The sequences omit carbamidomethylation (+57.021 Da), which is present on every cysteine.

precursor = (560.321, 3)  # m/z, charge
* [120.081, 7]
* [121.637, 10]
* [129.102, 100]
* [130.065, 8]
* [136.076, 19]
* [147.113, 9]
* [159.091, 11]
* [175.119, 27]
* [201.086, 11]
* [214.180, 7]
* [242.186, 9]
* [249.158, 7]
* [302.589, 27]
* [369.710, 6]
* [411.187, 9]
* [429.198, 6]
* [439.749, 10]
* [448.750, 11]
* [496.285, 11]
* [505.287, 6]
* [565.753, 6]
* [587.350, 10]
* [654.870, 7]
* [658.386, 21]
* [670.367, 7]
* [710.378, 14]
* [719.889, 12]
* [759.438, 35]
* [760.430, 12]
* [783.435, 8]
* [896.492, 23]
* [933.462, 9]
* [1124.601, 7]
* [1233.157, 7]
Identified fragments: {"175.119": "y1 +R", "587.350": "y5", "658.386": "y6 +A", "759.438": "y7 +T", "896.492": "y8 +H", "448.750": "y8++", "505.287": "y9++ +I", "1124.601": "y10 +D", "654.870": "y12++ +AL", "783.435": "y14++ +KE", "242.186": "b2 +LK", "439.749": "y8-H2O++", "496.285": "y9-H2O++", "710.378": "y13-H2O++", "201.086": "internal EA", "429.198": "internal EALD"}
Putative IDs: {"LKEALDIHTAAVIER": "99%"}
Molecular formula: C74H127N21O23; Theoretical neutral mass: 1677.9414 Da; Share of listed intensity explained: 44%; From protein: Sphingolipid long chain base-responsive protein LSP1 (ASPBRDRAFT_25232, A0A1L9V0Y8); Organism: Aspergillus brasiliensis; Stretches of unproven order: A4-L5, A11-E14

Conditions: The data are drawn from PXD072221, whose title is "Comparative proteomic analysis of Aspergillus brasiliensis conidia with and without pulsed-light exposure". In terms of species, the sample is from Aspergillus brasiliensis CBS 101740. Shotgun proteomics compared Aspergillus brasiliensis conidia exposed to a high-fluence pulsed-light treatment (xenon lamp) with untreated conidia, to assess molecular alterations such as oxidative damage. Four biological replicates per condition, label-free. Conditions of this sample: strain: CBS 101740; material: conidia; treatment: untreated control; dose: 0 J/cm2. Proteins were cut into peptides with trypsin. MS instrument: Q Exactive HF.